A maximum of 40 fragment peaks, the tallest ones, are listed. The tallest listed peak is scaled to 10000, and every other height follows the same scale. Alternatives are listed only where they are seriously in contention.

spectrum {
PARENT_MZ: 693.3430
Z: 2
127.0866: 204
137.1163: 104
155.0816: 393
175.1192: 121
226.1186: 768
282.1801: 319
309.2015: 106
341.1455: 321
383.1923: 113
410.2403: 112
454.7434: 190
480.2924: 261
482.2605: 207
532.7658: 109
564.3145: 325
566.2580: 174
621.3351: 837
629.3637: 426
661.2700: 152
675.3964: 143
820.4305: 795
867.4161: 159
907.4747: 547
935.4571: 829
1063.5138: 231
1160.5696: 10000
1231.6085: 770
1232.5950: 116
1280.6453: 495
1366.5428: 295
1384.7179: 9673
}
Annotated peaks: 282.1801 [y2 +PR[Label:13C(6)15N(4)]], 410.2403 [y4 +GA], 564.3145 [y6 +PG], 621.3351 [y7 +G], 820.4305 [y9 +QA], 935.4571 [y10 +D], 1063.5138 [y11 +Q], 1160.5696 [y12 +P], 1231.6085 [y13 +A], 155.0816 [b2 +GP], 226.1186 [b3 +A], 566.2580 [b6 +PQD], 127.0866 [a2], 341.1455 [internal PQD]
Best hit: GPAPQDQAGPGGAPR[Label:13C(6)15N(4)]
Certainty: very high, 99%
Modified residues: a heavy SILAC label on R15; Chemical formula: C51[13C]6H90N16[15N]4O20; Intensity explained: 55%; Bond coverage: 9 of 14; Species: Homo sapiens; Residues whose order the peaks leave open: G1-P2, Q7-A8, P10-G11, G12-A13, P14-R15

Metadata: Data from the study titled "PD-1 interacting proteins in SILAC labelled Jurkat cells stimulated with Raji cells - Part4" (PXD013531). Species sampled: Homo sapiens. Experimental condition: strain: Jurkat T cells with heavy-labelled Raji B cells; material: PD-1-OST affinity-purified complexes from cell lysate; extract: Strep-Tactin affinity purification. Digestion enzyme: trypsin. The mass spectrometer was Orbitrap Fusion Lumos. Processing: isotope clusters collapsed and converted to charge 1; other peaks left as measured.